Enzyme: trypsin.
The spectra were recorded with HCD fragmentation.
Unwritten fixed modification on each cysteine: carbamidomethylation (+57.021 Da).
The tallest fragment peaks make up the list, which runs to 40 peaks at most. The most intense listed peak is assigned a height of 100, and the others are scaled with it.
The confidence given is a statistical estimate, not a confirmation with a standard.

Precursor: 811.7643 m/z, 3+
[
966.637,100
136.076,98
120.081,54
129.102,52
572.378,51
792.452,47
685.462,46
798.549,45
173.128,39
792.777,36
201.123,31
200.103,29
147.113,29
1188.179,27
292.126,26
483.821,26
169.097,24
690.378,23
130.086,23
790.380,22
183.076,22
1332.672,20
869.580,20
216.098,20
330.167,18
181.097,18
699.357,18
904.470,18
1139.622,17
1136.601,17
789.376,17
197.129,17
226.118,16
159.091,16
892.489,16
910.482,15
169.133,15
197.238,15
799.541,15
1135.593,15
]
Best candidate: AQGSELIM[Oxidation]EYNTNPALLGGLVVK - high, 90%
Mods: oxidation on M8
Elemental formula: C107H177N27O35S
Calculated mass: 2432.2621 Da
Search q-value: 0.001
Measured neutral mass: 2432.271 Da
Peak annotations:
y1-H2O: 129.102
y1-NH3: 130.086
immonium Y: 136.076
y1: 147.113
internal-PA: 169.097
y3^2+: 173.128
b2-NH3: 183.076
b2: 200.103
internal-NT: 216.098
internal-SEL: 330.167
y10^2+: 483.821
y6: 572.378
y7: 685.462
b7: 699.357
y8: 798.549
y9: 869.580
y10: 966.637